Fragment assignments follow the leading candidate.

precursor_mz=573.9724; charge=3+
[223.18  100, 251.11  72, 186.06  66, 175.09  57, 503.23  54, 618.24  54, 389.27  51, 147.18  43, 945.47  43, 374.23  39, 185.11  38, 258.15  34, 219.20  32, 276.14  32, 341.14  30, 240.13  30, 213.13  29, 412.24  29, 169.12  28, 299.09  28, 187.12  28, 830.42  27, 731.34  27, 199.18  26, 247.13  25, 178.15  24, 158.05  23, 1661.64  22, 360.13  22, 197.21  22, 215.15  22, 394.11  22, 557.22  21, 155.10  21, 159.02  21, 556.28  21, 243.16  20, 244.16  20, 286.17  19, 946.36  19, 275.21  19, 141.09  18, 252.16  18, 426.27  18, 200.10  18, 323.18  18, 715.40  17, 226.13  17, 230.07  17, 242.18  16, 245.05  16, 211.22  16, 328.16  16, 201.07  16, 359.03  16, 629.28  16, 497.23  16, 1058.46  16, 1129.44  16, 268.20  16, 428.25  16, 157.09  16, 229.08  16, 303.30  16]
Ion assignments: [(157.09, "y1-H2O"), (158.05, "y1-NH3"), (175.09, "y1"), (223.18, "a2"), (229.08, "y2-NH3"), (251.11, "b2"), (286.17, "y3-NH3"), (303.30, "y3"), (374.23, "y4"), (503.23, "y5"), (556.28, "y11-H2O^2"), (618.24, "y6"), (629.28, "y12^2"), (731.34, "y7"), (830.42, "y8"), (945.47, "y9"), (946.36, "y9 M+1"), (1058.46, "y10"), (1129.44, "y11")]
Top candidate: HLPDKAIDVIDEAGAR
Posterior probability: 99%
Close rivals: none
Chemical formula: C74H122N22O25; Theoretical neutral mass: 1718.8951 Da; Precursor error: +0.1 ppm; Matched intensity: 37%; Bond coverage: 12 of 15; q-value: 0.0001; From protein: ATP-dependent Clp protease ATP-binding subunit ClpA (clpA, P0ABI1); Taxon: Escherichia coli; Neutral mass: 1718.895 Da

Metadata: Species: Escherichia coli. Recorded for this sample: material: cells. Enzyme used for proteolysis: trypsin. Instrument: Orbitrap Fusion Lumos. The fragment scans are low resolution (about ±0.5 m/z).